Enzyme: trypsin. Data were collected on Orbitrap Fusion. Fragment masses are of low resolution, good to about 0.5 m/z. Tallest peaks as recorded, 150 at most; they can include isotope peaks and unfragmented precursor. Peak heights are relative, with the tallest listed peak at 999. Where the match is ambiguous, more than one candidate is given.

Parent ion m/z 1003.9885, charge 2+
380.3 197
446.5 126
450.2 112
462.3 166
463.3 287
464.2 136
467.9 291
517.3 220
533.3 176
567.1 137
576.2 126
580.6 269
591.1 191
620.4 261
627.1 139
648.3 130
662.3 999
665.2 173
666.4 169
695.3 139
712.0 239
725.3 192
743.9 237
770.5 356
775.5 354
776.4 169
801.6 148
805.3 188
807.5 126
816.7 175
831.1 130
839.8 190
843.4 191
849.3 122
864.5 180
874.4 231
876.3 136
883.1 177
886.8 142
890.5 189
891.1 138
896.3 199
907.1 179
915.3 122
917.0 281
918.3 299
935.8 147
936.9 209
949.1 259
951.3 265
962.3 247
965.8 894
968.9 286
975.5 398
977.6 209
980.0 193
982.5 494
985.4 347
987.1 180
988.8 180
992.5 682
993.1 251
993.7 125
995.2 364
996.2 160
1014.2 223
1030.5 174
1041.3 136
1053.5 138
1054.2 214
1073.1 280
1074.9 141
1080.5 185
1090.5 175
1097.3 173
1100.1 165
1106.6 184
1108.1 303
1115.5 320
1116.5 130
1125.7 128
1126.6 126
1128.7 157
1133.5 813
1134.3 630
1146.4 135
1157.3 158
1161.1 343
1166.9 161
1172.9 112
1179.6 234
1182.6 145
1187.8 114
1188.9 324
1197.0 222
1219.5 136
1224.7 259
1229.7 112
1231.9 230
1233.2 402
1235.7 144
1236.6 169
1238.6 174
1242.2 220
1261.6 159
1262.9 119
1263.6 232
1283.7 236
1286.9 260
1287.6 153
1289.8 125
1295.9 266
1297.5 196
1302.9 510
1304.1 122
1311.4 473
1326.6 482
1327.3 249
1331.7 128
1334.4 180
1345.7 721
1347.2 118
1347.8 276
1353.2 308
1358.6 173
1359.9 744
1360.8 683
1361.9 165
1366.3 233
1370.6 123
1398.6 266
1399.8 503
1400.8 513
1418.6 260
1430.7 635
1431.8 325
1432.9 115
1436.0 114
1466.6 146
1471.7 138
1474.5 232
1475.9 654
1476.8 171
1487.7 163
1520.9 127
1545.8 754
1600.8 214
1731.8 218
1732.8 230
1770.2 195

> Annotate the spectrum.
  462.3 y3
  464.2 b5
  533.3 y4
  648.3 b7
  662.3 y5
  775.5 y6
  776.4 y6+i
  874.4 y7
  975.5 y18(2+)
  995.2 precursor-18(2+)
  1133.5 b12
  1134.3 b12+i
  1187.8 y10
  1345.7 b14
  1359.9 y12
  1360.8 y12+i
  1430.7 y13
  1431.8 y13+i
  1545.8 b16
  1600.8 y15
  1731.8 b17
  1732.8 b17+i

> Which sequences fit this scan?
GADYGLAGDALEVLEAWEK
P(correct): 98%